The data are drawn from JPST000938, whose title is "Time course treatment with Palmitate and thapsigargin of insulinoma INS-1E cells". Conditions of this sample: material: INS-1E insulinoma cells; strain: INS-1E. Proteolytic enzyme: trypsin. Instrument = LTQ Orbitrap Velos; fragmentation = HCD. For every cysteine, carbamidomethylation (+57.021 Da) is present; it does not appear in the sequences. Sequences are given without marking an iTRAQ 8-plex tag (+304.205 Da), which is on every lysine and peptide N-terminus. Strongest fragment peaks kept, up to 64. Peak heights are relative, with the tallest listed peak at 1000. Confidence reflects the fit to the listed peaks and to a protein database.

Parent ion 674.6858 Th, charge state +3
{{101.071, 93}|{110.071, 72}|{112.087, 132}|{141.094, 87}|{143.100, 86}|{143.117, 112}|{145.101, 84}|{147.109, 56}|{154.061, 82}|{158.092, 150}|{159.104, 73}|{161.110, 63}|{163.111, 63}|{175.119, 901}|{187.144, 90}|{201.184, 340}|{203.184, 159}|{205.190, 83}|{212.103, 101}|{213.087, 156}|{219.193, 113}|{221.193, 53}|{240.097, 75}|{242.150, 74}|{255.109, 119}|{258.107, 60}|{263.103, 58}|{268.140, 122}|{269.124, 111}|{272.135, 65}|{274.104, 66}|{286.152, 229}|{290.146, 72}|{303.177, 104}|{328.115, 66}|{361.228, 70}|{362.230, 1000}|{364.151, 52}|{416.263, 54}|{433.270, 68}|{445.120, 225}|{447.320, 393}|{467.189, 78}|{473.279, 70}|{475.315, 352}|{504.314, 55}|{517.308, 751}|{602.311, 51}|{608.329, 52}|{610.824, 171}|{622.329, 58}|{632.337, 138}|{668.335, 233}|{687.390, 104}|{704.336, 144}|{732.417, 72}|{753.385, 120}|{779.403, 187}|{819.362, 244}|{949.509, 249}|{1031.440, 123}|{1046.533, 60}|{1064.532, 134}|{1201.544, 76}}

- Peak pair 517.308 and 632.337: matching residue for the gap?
  The step is 115.029; aspartate (D) has residue mass 115.027 and matches it.

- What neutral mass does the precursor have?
  First m/z − 1.00728, then × 3: 2021.036 Da.

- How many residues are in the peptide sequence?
  Residue count: 15.

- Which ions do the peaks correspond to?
    175.119 y1 +R
  303.177 y2 +Q
  416.263 y3 +I
  517.308 y4 +T
  632.337 y5 +D
  779.403 y6 +F
  949.509 y8 +GL
  1064.532 y9 +D
  610.824 y10++ +R
  668.335 y11++ +D
  362.230 b1 +G
  475.315 b2 +I
  687.390 b4 +PD
  622.329 b9++
  753.385 b11++ +FD
  158.092 y1-NH3
  286.152 y2-NH3
  1046.533 y9-H2O
  602.311 y10-NH3++
  447.320 a2
  213.087 PD internal
  242.150 IQ internal
  263.103 FD internal
  272.135 DR internal
  328.115 PDD internal
  364.151 FDT internal
  101.071 imm. Q
  112.087 imm. R-NH3

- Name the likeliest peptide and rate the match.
  GIPDDRDGLFDTIQR
Assignment confidence: 99%

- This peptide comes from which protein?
  ubiquitinyl hydrolase 1 (Usp9x, A0A0G2K2C7, Rattus norvegicus), residues 2366 to 2380.

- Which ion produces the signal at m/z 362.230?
  m/z 362.230, ion b1, the first residue (G), charge 1+.

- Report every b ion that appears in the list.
  b1, b2, b4, b9 and b11.

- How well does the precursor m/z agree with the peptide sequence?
  By calculation the m/z is 674.6901, which means an error of -6.4 ppm.